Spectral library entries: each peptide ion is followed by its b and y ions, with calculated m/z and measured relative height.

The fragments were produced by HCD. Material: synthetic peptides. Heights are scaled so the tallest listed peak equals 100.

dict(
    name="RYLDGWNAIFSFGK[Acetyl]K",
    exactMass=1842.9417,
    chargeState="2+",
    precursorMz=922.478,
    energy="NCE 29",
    peakList={147.1128: (29.0, "y1"), 317.2183: (29.0, "y2"), 374.2398: (62.0, "y3"), 433.2558: (9.0, "b3"), 488.7354: (8.0, "b8++"), 521.3082: (32.0, "y4"), 548.2827: (100.0, "b4"), 608.3402: (38.0, "y5"), 755.4086: (57.0, "y6"), 791.3835: (7.0, "b6"), 868.4927: (19.0, "y7"), 905.4265: (11.0, "b7"), 976.4636: (22.0, "b8"), 1089.5476: (49.0, "b9"), 1236.6160: (50.0, "b10"), 1296.6736: (53.0, "y11"), 1323.6481: (22.0, "b11"), 1470.7164: (30.0, "b12"), 1527.7379: (17.0, "b13"), 1697.8435: (10.0, "b14")}
)

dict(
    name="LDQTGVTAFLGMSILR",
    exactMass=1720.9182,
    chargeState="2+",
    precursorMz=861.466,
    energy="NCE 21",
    peakList={175.1190: (14.0, "y1"), 288.2030: (11.0, "y2"), 357.1768: (16.0, "b3"), 401.2871: (9.0, "y3"), 458.2245: (11.0, "b4"), 488.3191: (18.0, "y4"), 515.2460: (11.0, "b5"), 614.3144: (42.0, "b6"), 676.3810: (51.0, "y6"), 715.3621: (16.0, "b7"), 747.4109: (23.0, "y14++"), 786.3992: (19.0, "b8"), 789.4651: (40.0, "y7"), 933.4677: (14.0, "b9"), 936.5335: (60.0, "y8"), 1007.5707: (37.0, "y9"), 1046.5516: (17.0, "b10"), 1108.6183: (100.0, "y10"), 1207.6868: (17.0, "y11"), 1264.7083: (37.0, "y12"), 1365.7559: (22.0, "y13")}
)

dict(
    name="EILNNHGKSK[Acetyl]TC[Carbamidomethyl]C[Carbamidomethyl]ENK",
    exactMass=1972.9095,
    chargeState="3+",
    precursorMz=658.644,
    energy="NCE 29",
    peakList={147.1128: (14.0, "y1"), 243.1339: (22.0, "b2"), 261.1557: (17.0, "y2"), 627.2843: (20.0, "y10++"), 695.8137: (25.0, "y11++"), 710.2596: (8.0, "y5"), 752.8352: (15.0, "y12++"), 809.8567: (45.0, "y13++"), 811.3073: (13.0, "y6"), 857.3878: (9.0, "b14++"), 866.3987: (100.0, "y14++"), 914.4092: (9.0, "b15++"), 922.9407: (4.0, "y15++"), 1068.4448: (11.0, "y8"), 1253.5613: (4.0, "y10")}
)

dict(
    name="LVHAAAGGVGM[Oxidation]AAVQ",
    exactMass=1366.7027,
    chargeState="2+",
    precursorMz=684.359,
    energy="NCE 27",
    peakList={147.0764: (85.0, "y1"), 246.1448: (62.0, "y2"), 317.1819: (6.0, "y3"), 350.2187: (6.0, "b3"), 388.2191: (5.0, "y4"), 417.2350: (7.0, "b10++"), 421.2558: (6.0, "b4"), 490.7527: (63.0, "b11++"), 492.2929: (10.0, "b5"), 526.2713: (100.0, "b12++"), 535.2545: (2.0, "y5"), 561.7899: (67.0, "b13++"), 563.3300: (15.0, "b6"), 592.2759: (4.0, "y6"), 611.3240: (8.0, "b14++"), 620.3515: (5.0, "b7"), 677.3729: (9.0, "b8"), 776.4413: (24.0, "b9"), 805.3873: (1.0, "y9"), 833.4628: (15.0, "b10"), 980.4982: (12.0, "b11"), 1051.5353: (19.0, "b12"), 1122.5724: (59.0, "b13"), 1221.6409: (35.0, "b14")}
)

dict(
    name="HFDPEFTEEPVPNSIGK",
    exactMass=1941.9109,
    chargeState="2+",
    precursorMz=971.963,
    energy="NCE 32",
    peakList={147.1128: (10.0, "y1"), 204.1343: (28.0, "y2"), 285.1346: (58.0, "b2"), 317.2183: (8.0, "y3"), 400.1616: (45.0, "b3"), 404.2504: (16.0, "y4"), 518.2933: (9.0, "y5"), 615.3461: (100.0, "y6"), 626.2569: (8.0, "b5"), 773.3253: (8.0, "b6"), 811.4672: (32.0, "y8"), 940.5098: (6.0, "y9"), 1003.4156: (8.0, "b8"), 1132.4581: (28.0, "b9"), 1170.6001: (8.0, "y11"), 1328.5793: (40.0, "b11"), 1543.7639: (22.0, "y14"), 1658.7908: (8.0, "y15")}
)

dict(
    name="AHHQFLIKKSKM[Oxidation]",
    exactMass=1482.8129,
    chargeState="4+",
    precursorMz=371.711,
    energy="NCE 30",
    peakList={166.0532: (33.3, "y1"), 173.5847: (17.3, "b3++"), 209.1033: (45.7, "b2"), 237.6140: (12.3, "b4++"), 294.1482: (13.6, "y2"), 311.1483: (14.8, "b5++"), 319.1887: (12.3, "y5++"), 346.1622: (53.1, "b3"), 375.7307: (18.5, "y6++"), 381.1802: (46.9, "y3"), 425.9129: (18.5, "y10+++"), 432.2728: (21.0, "y7++"), 440.2629: (6.2, "b11+++"), 471.5992: (25.9, "y11+++"), 474.2208: (28.4, "b4"), 505.8070: (14.8, "y8++"), 509.2752: (100.0, "y4"), 569.8363: (7.4, "y9++"), 621.2892: (25.9, "b5"), 637.3702: (38.3, "y5"), 638.3657: (14.8, "y10++"), 734.3733: (17.3, "b6"), 750.4542: (13.6, "y6")}
)

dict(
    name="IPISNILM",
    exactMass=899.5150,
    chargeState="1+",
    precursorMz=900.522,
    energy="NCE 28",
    peakList={211.1441: (19.0, "b2"), 324.2282: (11.0, "b3"), 525.3031: (81.0, "b5"), 638.3872: (100.0, "b6"), 751.4713: (34.0, "b7"), 787.4382: (19.0, "y7")}
)